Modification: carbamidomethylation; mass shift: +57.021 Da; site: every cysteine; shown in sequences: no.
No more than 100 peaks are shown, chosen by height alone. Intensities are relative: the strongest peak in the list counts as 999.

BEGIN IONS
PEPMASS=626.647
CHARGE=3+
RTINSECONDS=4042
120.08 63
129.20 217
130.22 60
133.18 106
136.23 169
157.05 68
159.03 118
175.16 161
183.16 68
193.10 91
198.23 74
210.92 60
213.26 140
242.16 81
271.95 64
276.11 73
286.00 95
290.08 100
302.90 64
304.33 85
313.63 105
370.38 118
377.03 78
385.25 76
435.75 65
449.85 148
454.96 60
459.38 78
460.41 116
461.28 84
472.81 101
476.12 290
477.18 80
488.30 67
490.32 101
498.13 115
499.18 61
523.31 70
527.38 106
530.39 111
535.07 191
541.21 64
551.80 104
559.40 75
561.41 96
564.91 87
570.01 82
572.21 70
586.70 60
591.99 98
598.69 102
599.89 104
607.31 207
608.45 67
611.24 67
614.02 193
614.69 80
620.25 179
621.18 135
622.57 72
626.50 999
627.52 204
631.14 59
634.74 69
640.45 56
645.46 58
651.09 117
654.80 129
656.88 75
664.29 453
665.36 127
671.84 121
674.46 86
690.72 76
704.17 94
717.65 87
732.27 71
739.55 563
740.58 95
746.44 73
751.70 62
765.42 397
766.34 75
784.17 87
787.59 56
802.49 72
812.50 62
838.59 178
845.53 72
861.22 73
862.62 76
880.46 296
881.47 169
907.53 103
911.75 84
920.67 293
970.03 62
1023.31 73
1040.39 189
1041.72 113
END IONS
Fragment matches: 175.16 = y1 | 476.12 = y3 | 607.31 = y4 | 664.29 = y5 | 765.42 = y6 | 880.46 = y7 | 1040.39 = y8 | 242.16 = b2 | 527.38 = b5 | 739.55 = b7 | 370.38 = b7++ | 838.59 = b8 | 477.18 = y3 isotope | 665.36 = y5 isotope | 740.58 = b7 isotope | 766.34 = y6 isotope | 881.47 = y7 isotope
Top hit: LKADVVLVCDTGMWDR (confidence 99%)
Modifications: only the fixed ones
Calculated monoisotopic mass: 1876.9175 Da
Explained intensity: 29%
Cleavages seen: 10 of 15
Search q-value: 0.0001
Measured neutral mass: 1876.919 Da
Order not shown by the fragments: L1-K2, A3-V5, V6-L7, W14-D15

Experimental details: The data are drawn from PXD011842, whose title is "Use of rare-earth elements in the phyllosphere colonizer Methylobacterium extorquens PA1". The specimen is from Methylorubrum extorquens PA1. The sample: strain: PA1; material: bacterial cells; setting: in planta (Arabidopsis thaliana phyllosphere). Proteins were subjected to digestion with trypsin. Acquisition: HCD on Orbitrap Fusion. Fragment m/z values are accurate only to about 0.5.